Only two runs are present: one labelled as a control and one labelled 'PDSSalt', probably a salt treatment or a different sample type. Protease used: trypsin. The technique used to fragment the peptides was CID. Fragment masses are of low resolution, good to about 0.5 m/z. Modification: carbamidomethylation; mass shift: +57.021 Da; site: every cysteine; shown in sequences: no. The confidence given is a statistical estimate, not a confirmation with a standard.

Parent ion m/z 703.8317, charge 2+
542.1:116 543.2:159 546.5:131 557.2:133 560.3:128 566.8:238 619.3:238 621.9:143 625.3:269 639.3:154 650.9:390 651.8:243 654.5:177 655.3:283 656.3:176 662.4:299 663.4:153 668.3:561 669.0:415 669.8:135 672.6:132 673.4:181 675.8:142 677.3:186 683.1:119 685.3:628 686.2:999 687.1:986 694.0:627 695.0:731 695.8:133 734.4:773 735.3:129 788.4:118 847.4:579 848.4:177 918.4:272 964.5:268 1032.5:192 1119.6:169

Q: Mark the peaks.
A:
543.2 → b6-NH3
560.3 → b6 or y10^2
619.3 → y5
655.3 → b7-H2O
673.4 → b7
695.0 → prec-H2O^2
734.4 → y6
735.3 → y6 13C
788.4 → b8
847.4 → y7
848.4 → y7 13C
918.4 → y8
1032.5 → y9
1119.6 → y10

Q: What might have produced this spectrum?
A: TGESNAIDCIQAK (0.99)

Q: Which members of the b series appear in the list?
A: b7 and b8.

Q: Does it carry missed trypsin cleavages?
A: None present.